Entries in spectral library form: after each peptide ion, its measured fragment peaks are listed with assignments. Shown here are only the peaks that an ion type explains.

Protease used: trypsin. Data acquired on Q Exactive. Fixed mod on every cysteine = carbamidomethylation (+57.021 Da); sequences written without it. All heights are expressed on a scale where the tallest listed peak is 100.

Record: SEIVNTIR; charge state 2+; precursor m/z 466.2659
102.055=7 immonium E;112.088=2 immonium R-17;158.093=8 y1-17;175.120=33 y1
185.166=17 int IV-28;187.145=7 int TI-28;188.103=2 int NT-28;189.088=85 a2
197.129=3 int TI-18;199.072=1 b2-18;213.161=6 int IV;214.119=7 int VN
215.140=9 int TI;216.099=7 int NT;217.083=84 b2;271.177=9 y2-17
288.204=7 y2;297.156=4 int VNT-18;312.156=2 b3-18;315.168=5 int VNT
327.202=3 int IVN;330.166=7 b3;372.225=5 y3-17;389.251=10 y3
428.251=3 int IVNT;485.284=3 y4-18;486.269=14 y4-17;503.296=68 y4
584.354=1 y5-18;585.338=7 y5-17;602.363=100 y5;697.442=1 y6-18
698.426=5 y6-17;715.448=88 y6;826.482=3 y7-18
Posterior probability: 99%

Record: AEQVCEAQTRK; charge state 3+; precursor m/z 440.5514
101.071=24 immonium Q;102.055=100 immonium E;133.043=23 immonium C(cam);173.092=92 a2
201.088=27 b2;329.145=21 b3;357.699=13 y6-18^2;446.720=22 y7^2
532.322=19 y4;603.354=28 y5;732.391=26 y6;892.428=38 y7
Posterior probability: 99%